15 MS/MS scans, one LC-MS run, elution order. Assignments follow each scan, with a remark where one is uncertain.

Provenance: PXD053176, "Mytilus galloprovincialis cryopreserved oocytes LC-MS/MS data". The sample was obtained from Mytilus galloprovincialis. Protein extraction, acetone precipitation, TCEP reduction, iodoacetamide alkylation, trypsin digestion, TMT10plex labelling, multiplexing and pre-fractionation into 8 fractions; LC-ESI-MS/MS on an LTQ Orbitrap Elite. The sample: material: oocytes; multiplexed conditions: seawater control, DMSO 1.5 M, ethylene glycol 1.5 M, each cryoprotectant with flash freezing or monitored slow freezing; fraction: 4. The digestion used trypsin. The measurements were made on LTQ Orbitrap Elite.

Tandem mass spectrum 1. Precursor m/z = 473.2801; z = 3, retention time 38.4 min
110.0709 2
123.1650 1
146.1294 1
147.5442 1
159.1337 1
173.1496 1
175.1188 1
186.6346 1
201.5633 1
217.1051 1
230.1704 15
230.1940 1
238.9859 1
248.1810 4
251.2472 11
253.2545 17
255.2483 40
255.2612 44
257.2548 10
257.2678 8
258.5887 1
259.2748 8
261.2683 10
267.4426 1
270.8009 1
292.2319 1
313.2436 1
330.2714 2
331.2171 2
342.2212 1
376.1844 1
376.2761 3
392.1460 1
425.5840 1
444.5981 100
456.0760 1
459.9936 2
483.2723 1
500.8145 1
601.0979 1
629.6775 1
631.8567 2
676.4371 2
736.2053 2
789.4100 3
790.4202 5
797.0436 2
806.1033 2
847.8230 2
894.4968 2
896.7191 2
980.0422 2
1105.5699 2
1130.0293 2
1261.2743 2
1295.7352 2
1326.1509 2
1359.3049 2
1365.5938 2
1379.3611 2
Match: unidentified
Observed mass: 1416.818 Da

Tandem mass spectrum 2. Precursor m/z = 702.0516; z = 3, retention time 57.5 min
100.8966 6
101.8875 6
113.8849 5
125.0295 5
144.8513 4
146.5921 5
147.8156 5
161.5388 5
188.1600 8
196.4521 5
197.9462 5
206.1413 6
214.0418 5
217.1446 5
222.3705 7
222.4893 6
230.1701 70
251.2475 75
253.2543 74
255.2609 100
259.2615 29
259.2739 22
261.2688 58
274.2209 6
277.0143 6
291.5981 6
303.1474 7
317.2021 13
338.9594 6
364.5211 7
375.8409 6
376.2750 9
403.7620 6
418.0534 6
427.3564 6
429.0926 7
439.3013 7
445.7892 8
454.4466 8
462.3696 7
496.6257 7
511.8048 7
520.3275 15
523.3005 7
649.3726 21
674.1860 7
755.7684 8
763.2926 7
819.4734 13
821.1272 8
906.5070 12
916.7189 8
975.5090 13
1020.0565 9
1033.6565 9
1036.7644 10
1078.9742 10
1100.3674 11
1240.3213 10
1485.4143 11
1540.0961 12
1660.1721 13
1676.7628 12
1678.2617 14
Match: [TMT6plex]-STPSRGTGPQSAVEGSK[TMT6plex] [fairly high, 85%]
Elemental formula: C82[13C]8H152N24[15N]2O31
Observed mass: 2103.133 Da
Peak assignments:
ion	m/z
y1 +K[TMT6plex]	376.2750
y3 +GS	520.3275
y4 +E	649.3726
y6 +AV	819.4734
y7 +S	906.5070
b1 +[TMT6plex]-S	317.2021
intact tag	230.1701

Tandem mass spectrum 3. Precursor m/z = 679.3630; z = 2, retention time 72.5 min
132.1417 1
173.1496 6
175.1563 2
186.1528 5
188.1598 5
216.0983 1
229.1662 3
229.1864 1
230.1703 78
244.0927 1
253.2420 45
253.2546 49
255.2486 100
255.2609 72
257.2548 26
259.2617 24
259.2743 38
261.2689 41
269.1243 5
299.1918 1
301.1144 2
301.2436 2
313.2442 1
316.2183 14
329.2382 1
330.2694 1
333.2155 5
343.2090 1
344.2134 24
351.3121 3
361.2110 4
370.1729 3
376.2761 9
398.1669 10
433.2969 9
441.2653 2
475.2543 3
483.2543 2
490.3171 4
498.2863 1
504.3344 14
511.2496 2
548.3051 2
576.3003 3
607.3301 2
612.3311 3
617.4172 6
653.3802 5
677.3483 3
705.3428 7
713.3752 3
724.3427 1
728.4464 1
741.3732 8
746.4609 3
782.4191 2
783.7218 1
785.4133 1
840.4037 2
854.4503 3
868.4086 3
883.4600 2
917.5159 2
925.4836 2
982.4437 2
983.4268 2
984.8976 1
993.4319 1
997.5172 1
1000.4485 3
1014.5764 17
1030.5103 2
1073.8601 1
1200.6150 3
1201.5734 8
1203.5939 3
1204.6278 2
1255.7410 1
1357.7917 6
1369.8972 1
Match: [TMT6plex]-MNTEYNK[TMT6plex] [medium, 75%]
Observed mass: 1356.711 Da
Peak assignments:
ion	m/z
y1 +K[TMT6plex]	376.2761
y2 +N	490.3171
y3 +Y	653.3802
y4 +E	782.4191
y5 +T	883.4600
y6 +N	997.5172
b1 +[TMT6plex]-M	361.2110
b2 +N	475.2543
b3 +T	576.3003
b4 +E	705.3428
b5 +Y	868.4086
b6 +N	982.4437
a1	333.2155
a3	548.3051
a4	677.3483
intact tag	230.1703
Probable co-eluting peptide: [TMT6plex]-NPGNEIAGK[TMT6plex] (2+), giving y2 433.2969, b2 441.2653, b3 498.2863, y3 504.3344, b4 612.3311, y4 617.4172, b5 741.3732, y5 746.4609, b6 854.4503, y8 1014.5764

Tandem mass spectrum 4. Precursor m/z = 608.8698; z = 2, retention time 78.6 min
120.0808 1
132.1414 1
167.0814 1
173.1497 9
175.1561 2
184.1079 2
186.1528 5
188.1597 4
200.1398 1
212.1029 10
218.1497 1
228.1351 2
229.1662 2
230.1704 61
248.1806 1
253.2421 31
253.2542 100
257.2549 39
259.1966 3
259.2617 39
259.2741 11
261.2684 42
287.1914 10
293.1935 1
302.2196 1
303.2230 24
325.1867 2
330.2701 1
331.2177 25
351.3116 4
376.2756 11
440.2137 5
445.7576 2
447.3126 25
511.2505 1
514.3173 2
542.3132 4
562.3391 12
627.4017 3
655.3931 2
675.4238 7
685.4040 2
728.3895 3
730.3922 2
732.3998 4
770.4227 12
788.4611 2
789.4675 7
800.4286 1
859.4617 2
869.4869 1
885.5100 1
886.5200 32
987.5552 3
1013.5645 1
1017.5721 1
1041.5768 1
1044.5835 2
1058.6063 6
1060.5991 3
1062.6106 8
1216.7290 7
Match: [TMT6plex]-TPNLDAK[TMT6plex] [fairly high, 90%]
Elemental formula: C48[13C]8H95N11[15N]2O16
Source protein: 26S proteasome regulatory subunit N5 (MGAL_10B047561, A0A8B6H6R5)
Protein positions: 39-45
Organism: Mytilus galloprovincialis
Observed mass: 1215.725 Da
Peak assignments:
ion	m/z
y1 +K[TMT6plex]	376.2756
y2 +A	447.3126
y3 +D	562.3391
y4 +L	675.4238
y5 +N	789.4675
y6 +P	886.5200
b1 +[TMT6plex]-T	331.2177
b3 +PN	542.3132
b4 +L	655.3931
b5 +D	770.4227
y6-NH3	869.4869
a1	303.2230
a3	514.3173
a4	627.4017
precursor	1216.7290
int. PNL	325.1867
int. PNLD	440.2137
int. PNLDA	511.2505
intact tag	230.1704

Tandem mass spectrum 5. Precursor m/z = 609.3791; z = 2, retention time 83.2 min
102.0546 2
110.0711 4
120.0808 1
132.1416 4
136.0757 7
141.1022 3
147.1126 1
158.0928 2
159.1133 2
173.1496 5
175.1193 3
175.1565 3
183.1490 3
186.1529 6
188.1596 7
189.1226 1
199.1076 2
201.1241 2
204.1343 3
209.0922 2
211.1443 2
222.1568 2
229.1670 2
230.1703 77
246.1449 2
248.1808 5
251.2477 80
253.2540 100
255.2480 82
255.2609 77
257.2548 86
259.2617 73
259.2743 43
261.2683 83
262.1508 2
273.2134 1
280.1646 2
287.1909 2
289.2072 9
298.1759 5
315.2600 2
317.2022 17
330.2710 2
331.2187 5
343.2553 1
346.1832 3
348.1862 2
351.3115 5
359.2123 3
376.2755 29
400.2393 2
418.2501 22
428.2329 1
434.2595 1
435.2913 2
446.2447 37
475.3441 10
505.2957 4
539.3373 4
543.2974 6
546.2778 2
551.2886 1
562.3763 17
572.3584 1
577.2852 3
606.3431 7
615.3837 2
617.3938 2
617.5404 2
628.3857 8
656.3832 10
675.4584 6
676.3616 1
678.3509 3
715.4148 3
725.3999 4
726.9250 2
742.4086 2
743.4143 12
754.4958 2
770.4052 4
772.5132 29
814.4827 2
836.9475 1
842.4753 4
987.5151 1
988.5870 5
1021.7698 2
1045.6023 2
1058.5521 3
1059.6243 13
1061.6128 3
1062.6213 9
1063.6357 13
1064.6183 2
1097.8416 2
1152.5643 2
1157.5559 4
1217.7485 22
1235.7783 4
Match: [TMT6plex]-SEPLSVK[TMT6plex] [medium, 80%]
Observed mass: 1216.744 Da
Peak assignments:
ion	m/z
y1 +K[TMT6plex]	376.2755
y2 +V	475.3441
y3 +S	562.3763
y4 +L	675.4584
y5 +P	772.5132
b1 +[TMT6plex]-S	317.2022
b2 +E	446.2447
b3 +P	543.2974
b4 +L	656.3832
b5 +S	743.4143
b6 +V	842.4753
y5-H2O	754.4958
b2-H2O	428.2329
b5-H2O	725.3999
a1	289.2072
a2	418.2501
a4	628.3857
a5	715.4148
a6	814.4827
precursor	1217.7485
E immonium	102.0546
intact tag	230.1703

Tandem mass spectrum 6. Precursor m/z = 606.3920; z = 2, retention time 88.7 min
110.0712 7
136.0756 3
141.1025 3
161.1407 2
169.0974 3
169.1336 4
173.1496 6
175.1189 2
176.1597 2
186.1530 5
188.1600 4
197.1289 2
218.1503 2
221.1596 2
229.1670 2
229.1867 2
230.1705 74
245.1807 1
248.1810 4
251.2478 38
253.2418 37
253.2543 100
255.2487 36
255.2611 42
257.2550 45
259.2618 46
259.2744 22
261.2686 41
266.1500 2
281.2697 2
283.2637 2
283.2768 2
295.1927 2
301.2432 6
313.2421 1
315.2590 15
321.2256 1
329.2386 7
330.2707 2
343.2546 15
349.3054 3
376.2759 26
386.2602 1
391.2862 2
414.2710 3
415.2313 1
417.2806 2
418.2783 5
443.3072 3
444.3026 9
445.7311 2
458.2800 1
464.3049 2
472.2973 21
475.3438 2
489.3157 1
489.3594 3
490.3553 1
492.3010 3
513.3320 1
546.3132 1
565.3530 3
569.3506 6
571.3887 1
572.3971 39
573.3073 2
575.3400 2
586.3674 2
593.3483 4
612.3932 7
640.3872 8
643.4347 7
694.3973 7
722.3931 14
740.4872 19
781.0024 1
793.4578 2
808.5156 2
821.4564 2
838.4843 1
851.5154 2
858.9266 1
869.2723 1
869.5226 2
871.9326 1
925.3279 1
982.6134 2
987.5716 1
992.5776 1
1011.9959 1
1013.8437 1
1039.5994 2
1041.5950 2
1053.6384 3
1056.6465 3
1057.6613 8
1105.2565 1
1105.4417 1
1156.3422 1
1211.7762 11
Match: [TMT6plex]-LEPAPVK[TMT6plex] [medium, 80%]
Observed mass: 1210.769 Da
Peak assignments:
ion	m/z
y1 +K[TMT6plex]	376.2759
y2 +V	475.3438
y3 +P	572.3971
y4 +A	643.4347
y5 +P	740.4872
y6 +E	869.5226
b1 +[TMT6plex]-L	343.2546
b2 +E	472.2973
b3 +P	569.3506
b4 +A	640.3872
y6-H2O	851.5154
a1	315.2590
a2	444.3026
a4	612.3932
precursor	1211.7762
intact tag	230.1705

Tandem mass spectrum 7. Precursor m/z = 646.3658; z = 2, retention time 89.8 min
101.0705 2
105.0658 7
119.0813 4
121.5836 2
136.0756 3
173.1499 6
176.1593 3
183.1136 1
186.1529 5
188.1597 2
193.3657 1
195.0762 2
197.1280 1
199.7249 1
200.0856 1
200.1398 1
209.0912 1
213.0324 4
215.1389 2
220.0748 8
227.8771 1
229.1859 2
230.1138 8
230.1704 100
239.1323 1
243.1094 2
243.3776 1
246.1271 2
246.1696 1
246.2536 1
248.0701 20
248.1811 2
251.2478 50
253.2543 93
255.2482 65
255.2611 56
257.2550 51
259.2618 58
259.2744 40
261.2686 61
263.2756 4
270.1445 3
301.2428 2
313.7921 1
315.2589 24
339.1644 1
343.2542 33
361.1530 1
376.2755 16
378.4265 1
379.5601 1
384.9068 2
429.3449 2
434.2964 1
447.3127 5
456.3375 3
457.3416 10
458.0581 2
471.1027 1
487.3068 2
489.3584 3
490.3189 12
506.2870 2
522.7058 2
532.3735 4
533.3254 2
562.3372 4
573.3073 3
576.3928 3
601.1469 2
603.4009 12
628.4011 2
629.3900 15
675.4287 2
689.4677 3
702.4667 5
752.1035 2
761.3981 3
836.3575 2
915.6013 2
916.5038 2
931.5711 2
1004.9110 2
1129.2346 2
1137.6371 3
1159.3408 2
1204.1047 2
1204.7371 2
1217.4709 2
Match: unassigned
Observed mass: 1290.717 Da

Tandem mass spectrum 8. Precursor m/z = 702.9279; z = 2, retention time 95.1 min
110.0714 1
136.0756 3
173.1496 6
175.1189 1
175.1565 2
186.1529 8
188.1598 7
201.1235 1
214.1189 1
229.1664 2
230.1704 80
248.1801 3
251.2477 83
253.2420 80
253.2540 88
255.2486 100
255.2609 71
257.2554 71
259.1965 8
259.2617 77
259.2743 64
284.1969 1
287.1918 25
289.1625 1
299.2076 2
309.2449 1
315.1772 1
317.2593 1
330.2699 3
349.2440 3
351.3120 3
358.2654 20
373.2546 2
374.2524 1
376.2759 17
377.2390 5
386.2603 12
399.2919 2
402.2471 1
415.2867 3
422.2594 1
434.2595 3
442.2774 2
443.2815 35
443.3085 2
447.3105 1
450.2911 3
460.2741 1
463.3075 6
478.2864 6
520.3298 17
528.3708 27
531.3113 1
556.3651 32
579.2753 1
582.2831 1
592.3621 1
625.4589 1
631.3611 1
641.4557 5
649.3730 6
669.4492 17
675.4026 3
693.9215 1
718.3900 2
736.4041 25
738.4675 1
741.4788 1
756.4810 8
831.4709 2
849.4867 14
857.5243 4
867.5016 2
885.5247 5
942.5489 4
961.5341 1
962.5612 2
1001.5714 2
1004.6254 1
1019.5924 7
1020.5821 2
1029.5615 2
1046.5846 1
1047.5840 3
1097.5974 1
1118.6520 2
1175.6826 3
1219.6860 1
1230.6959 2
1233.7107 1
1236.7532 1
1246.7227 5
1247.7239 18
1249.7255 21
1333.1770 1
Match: [TMT6plex]-VNLLSTDGK[TMT6plex] [fairly high, 85%]
Elemental formula: C56[13C]8H111N13[15N]2O19
Source protein: B box-type domain-containing protein (MGAL_10B001800, A0A8B6GFC5)
Protein positions: 345-353
Organism: Mytilus galloprovincialis
Observed mass: 1403.841 Da
Peak assignments:
ion	m/z
y1 +K[TMT6plex]	376.2759
y4 +TDG	649.3730
y5 +S	736.4041
y6 +L	849.4867
b2 +[TMT6plex]-VN	443.2815
b3 +L	556.3651
b4 +L	669.4492
b5 +S	756.4810
b6 +T	857.5243
y1-H2O	358.2654
y4-H2O	631.3611
y5-H2O	718.3900
y6-H2O	831.4709
b5-H2O	738.4675
a2	415.2867
a3	528.3708
a4	641.4557
precursor-H2O++	693.9215
intact tag	230.1704

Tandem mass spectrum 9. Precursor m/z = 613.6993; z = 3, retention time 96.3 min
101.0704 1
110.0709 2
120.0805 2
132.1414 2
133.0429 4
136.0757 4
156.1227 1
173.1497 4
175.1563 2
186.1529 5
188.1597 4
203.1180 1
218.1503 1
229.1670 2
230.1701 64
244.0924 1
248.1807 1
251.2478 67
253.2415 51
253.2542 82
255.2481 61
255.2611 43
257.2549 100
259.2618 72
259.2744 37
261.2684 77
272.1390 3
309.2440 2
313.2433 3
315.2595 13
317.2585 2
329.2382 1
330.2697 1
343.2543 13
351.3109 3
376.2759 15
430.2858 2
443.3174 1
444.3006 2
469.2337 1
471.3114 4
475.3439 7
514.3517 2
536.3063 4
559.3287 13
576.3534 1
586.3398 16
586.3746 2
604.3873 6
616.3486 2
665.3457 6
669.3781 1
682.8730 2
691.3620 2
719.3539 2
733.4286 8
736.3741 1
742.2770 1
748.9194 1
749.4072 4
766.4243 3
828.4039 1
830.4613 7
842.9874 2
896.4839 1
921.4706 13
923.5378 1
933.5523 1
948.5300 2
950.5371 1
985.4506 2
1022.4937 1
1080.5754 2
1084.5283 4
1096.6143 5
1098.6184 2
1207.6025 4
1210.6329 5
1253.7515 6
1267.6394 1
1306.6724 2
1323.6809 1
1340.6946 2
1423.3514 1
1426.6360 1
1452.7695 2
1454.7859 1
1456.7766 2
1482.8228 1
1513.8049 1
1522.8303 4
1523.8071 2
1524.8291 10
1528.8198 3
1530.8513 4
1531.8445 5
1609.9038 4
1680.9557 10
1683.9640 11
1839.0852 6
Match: [TMT6plex]-LQDYK[TMT6plex]EEVK[TMT6plex] [fairly high, 90%]
Elemental formula: C75[13C]12H142N15[15N]3O24
Source protein: Prefoldin subunit 4 (MGAL_10B009946, A0A8B6GKW9)
Protein positions: 32-40
Organism: Mytilus galloprovincialis
Observed mass: 1838.076 Da
Peak assignments:
ion	m/z
y1 +K[TMT6plex]	376.2759
y2 +V	475.3439
y3 +E	604.3873
y4 +E	733.4286
y6 +YK[TMT6plex]	1253.7515
y8++ +QD	748.9194
b1 +[TMT6plex]-L	343.2543
b2 +Q	471.3114
b3 +D	586.3398
b4 +Y	749.4072
b7++ +K[TMT6plex]EE	682.8730
y3-H2O	586.3746
a1	315.2595
a2	443.3174
precursor	1839.0852
Q immonium	101.0704
Y immonium	136.0757
intact tag	230.1701

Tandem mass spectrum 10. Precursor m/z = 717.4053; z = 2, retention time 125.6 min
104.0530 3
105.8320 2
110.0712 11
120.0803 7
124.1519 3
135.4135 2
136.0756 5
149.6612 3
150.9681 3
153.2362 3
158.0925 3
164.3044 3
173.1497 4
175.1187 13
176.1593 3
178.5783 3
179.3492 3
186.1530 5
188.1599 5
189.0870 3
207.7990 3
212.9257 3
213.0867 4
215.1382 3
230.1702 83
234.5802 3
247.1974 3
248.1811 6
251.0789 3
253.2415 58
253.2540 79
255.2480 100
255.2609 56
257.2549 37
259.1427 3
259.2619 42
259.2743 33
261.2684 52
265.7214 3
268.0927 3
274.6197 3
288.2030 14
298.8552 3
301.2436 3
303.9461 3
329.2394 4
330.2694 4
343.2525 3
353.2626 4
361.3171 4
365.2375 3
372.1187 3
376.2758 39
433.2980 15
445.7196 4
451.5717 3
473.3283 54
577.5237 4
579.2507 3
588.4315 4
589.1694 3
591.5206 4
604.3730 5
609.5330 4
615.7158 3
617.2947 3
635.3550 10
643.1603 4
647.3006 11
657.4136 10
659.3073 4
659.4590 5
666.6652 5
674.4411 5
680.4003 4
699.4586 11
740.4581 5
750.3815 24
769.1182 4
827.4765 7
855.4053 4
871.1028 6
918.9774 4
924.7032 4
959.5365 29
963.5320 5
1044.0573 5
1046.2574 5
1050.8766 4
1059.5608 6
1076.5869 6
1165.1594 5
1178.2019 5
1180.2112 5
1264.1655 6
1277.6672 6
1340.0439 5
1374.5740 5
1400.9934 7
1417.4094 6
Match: none found
Observed mass: 1432.796 Da

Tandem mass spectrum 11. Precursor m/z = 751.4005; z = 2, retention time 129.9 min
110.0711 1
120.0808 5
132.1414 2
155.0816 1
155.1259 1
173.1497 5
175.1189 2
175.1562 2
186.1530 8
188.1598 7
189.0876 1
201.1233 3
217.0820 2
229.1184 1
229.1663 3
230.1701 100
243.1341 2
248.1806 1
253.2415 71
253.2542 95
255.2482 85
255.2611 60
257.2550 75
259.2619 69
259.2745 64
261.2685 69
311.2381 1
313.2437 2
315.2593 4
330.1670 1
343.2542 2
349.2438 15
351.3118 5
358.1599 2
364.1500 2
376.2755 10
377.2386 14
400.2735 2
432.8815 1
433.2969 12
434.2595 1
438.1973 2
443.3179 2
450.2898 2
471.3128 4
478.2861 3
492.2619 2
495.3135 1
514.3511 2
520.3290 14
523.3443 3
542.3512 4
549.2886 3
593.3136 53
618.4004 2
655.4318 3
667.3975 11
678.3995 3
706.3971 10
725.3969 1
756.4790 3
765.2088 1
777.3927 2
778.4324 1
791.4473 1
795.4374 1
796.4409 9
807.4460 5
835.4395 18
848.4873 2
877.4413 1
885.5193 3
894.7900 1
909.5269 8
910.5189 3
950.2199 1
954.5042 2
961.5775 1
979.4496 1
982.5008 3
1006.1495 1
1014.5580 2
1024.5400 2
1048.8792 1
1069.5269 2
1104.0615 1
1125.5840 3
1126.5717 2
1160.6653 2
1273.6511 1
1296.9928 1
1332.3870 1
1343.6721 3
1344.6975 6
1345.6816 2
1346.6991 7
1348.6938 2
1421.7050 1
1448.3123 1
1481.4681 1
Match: [TMT6plex]-FDGIDSDFK[TMT6plex] [very low, 25%]
Observed mass: 1500.786 Da
Peak assignments:
ion	m/z
y1 +K[TMT6plex]	376.2755
y2 +F	523.3443
y4 +SD	725.3969
y8	1125.5840
b1 +[TMT6plex]-F	377.2386
b2 +D	492.2619
b3 +G	549.2886
b5 +ID	777.3927
b7 +SD	979.4496
a1	349.2438
F immonium	120.0808
intact tag	230.1701
Probable co-eluting peptide: [TMT6plex]-FTDIEFSGK[TMT6plex] (2+), giving y2 433.2969, b2 478.2861, y3 520.3290, b3 593.3136, y4 667.3975, b4 706.3971, y5 796.4409, b5 835.4395, y6 909.5269, b6 982.5008

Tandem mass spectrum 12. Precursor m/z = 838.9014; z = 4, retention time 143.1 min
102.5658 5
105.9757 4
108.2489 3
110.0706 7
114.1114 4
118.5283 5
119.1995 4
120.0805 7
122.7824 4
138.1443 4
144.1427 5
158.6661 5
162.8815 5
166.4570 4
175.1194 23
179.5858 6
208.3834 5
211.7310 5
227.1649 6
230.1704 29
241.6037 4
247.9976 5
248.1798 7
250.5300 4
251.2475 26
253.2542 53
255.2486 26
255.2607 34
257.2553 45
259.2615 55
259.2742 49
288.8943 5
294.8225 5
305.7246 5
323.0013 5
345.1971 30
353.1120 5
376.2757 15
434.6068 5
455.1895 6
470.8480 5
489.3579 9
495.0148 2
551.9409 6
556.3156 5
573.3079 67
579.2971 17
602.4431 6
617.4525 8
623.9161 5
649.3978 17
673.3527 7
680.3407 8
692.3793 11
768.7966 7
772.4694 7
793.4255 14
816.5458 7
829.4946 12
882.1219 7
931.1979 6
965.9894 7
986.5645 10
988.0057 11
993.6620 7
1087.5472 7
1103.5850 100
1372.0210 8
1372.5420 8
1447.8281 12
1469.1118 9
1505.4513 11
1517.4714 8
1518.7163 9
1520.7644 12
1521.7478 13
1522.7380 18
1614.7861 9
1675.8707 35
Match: unassigned
Observed mass: 3351.576 Da

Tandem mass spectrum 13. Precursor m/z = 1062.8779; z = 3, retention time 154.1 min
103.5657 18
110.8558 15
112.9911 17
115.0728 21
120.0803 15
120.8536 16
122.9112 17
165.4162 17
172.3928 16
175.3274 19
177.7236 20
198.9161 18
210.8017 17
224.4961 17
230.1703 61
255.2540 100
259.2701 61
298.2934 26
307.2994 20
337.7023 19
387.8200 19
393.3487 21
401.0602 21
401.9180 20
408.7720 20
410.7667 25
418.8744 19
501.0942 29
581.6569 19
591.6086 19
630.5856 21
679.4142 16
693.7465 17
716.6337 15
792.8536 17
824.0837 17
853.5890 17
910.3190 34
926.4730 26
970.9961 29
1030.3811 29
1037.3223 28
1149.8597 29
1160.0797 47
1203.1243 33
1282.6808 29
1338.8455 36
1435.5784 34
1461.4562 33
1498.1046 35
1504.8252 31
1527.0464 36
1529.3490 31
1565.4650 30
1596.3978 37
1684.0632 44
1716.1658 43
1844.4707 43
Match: none found
Observed mass: 3185.612 Da

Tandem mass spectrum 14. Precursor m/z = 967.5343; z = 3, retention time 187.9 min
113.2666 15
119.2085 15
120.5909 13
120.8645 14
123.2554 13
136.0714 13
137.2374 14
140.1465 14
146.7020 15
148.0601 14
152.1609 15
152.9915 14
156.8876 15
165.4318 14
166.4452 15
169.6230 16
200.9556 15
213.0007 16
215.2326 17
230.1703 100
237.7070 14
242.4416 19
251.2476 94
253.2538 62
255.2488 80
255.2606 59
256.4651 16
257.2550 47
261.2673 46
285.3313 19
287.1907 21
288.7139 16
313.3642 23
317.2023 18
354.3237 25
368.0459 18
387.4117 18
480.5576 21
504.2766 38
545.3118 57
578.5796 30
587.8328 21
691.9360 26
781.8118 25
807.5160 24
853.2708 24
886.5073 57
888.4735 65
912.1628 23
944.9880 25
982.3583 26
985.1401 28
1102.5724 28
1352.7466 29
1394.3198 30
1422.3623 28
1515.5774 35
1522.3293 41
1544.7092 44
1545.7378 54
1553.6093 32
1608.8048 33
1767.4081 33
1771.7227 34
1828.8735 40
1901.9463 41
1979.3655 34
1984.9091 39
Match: [TMT6plex]-SIDLLDLK[TMT6plex]PETDVDAVVDEISR [fairly high, 90%]
Elemental formula: C121[13C]8H216N28[15N]2O44
Source protein: Dynein assembly factor with WD repeat domains 1 (MGAL_10B012600, A0A8B6H9L7)
Protein positions: 29-50
Organism: Mytilus galloprovincialis
Observed mass: 2899.581 Da
Peak assignments:
ion	m/z
y4	504.2766
y8	888.4735
y10 +VD	1102.5724
b1 +[TMT6plex]-S	317.2023
b3 +ID	545.3118
b6 +LLD	886.5073
intact tag	230.1703

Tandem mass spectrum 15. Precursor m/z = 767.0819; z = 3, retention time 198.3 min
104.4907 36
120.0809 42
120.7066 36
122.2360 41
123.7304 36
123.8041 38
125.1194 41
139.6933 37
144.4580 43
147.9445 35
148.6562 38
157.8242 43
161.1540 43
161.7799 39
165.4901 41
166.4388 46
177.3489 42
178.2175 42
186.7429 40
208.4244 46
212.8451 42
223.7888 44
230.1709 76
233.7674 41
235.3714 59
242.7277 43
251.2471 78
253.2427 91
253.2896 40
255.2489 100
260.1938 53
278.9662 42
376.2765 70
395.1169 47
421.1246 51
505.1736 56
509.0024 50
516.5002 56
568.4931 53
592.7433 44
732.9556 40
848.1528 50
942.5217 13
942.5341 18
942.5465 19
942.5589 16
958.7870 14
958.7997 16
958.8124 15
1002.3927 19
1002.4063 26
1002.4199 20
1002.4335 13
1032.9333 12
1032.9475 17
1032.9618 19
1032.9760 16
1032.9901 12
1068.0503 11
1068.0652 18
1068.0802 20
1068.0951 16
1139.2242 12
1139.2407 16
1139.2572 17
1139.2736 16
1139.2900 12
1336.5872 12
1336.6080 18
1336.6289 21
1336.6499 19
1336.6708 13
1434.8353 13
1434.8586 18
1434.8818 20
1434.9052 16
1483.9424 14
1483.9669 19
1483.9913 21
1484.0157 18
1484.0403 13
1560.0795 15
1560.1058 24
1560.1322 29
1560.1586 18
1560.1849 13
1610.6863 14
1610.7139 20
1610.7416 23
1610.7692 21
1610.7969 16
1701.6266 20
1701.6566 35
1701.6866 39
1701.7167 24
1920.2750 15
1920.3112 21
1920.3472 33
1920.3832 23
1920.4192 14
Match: not identified
Observed mass: 2298.224 Da